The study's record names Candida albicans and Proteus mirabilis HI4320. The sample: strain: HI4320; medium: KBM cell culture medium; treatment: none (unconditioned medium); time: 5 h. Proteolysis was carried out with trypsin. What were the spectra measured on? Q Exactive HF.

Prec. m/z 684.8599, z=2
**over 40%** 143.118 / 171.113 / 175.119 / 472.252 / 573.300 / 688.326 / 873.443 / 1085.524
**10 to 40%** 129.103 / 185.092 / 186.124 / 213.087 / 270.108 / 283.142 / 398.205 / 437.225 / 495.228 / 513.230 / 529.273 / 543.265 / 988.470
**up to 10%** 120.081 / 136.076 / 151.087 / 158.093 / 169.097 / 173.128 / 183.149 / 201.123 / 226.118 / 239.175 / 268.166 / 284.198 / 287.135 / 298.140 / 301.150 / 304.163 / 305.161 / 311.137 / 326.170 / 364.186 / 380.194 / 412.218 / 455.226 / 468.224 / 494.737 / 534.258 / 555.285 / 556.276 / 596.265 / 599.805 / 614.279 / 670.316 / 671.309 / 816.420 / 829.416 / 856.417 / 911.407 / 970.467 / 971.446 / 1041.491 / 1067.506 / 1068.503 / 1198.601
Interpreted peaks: 175.119 is y1 +R | 304.163 is y2 +E | 472.252 is y4 +PA | 573.300 is y5 +T | 688.326 is y6 +D | 816.420 is y7 +K | 873.443 is y8 +G | 437.225 is y8^2+ | 988.470 is y9 +D | 494.737 is y9^2+ | 1085.524 is y10 +P | 543.265 is y10^2+ | 1198.601 is y11 +L | 599.805 is y11^2+ | 171.113 is b2 +GI | 284.198 is b3 +L | 158.093 is y1-17 | 287.135 is y2-17 | 455.226 is y4-17 | 555.285 is y5-18 | 556.276 is y5-17 | 670.316 is y6-18 | 856.417 is y8-17 | 970.467 is y9-18 | 971.446 is y9-17 | 1067.506 is y10-18 | 1068.503 is y10-17 | 534.258 is y10-18^2+ | 143.118 is a2 | 169.097 is internal PA | 185.092 is internal PD-28 | 186.124 is internal GK | 213.087 is internal PD | 270.108 is internal PDG | 298.140 is internal PAE | 301.150 is internal DGK | 326.170 is internal LPD | 398.205 is internal PDGK | 513.230 is internal PDGKD | 614.279 is internal PDGKDT
Best match: GILPDGKDTPAER 99%
Modifications: none; Molecular formula: C58H97N17O21; Monoisotopic mass: 1367.7045 Da; Precursor error: +0.6 ppm; Share of listed intensity explained: 83%; Bonds covered: 10 of 12; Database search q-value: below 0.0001; Precursor neutral mass: 1367.705 Da; Order taken from the database: G1-I2, P10-A11